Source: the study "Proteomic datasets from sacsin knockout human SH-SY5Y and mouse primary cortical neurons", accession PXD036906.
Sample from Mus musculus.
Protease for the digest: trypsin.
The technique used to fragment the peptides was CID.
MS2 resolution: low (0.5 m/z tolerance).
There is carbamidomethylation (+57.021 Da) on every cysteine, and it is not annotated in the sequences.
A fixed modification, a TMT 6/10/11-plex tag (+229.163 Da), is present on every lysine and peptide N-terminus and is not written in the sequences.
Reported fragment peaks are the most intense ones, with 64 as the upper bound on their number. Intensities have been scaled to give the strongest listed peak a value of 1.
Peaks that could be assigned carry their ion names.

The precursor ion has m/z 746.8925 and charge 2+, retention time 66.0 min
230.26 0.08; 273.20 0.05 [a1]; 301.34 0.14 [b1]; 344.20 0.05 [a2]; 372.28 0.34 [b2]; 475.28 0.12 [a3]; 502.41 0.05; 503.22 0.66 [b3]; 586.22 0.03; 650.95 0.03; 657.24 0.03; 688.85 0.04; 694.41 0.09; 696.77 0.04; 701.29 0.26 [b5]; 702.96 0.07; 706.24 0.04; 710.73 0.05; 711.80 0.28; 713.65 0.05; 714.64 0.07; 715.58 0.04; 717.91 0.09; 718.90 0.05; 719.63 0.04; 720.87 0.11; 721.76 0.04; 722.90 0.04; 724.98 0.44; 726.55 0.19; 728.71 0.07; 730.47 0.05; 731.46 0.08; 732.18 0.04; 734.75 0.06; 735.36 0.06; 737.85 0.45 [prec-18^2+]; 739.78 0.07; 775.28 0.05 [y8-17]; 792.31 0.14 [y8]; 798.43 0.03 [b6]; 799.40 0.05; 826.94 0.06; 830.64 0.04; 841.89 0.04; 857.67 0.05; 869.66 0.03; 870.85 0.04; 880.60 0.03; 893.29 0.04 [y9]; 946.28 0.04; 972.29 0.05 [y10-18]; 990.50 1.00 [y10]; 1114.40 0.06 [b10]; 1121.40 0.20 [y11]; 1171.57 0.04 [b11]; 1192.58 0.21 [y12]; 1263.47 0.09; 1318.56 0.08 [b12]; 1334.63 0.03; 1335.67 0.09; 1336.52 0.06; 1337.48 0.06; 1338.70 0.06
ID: AAMPTPGSTAGFR - almost certain
Modified residues: only the fixed ones; Error: -0.2 ppm; Bonds covered: 9 of 12; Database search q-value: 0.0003; Residues the ladder does not order: G7-A10